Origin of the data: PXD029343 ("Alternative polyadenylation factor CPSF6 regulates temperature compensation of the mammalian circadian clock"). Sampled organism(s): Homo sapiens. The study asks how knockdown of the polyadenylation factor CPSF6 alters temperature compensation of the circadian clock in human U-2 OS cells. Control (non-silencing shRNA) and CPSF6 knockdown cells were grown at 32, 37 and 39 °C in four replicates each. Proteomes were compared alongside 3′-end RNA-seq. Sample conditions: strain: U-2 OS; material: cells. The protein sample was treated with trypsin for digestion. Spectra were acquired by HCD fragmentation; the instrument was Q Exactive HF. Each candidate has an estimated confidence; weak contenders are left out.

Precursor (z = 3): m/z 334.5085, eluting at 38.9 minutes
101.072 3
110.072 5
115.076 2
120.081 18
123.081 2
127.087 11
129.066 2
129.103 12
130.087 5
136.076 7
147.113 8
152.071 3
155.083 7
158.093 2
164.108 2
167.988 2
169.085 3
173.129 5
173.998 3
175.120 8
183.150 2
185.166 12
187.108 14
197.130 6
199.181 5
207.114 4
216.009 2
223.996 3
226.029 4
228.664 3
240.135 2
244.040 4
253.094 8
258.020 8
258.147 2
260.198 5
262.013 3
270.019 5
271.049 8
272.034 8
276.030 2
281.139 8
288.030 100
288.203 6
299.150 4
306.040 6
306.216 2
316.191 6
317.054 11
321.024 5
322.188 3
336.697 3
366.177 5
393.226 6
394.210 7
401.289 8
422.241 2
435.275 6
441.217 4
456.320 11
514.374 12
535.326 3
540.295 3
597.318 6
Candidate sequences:
1. DVDHLFQK: fairly high, 90%
PTMs: none
Calculated monoisotopic mass: 1000.4978 Da
Error: +5.9 ppm
Precursor neutral mass: 1000.504 Da
Peak identities:
- y1 +K, 147.11
- y3 +FQ, 422.24
- y4 +L, 535.33
- y5++ +H, 336.70
- y6++ +D, 394.21
- y1-H2O, 129.10
- y1-NH3, 130.09
- y2-NH3, 258.15
- a2, 187.11
- Imm-Q, 101.07
- Imm-H, 110.07
- Imm-F, 120.08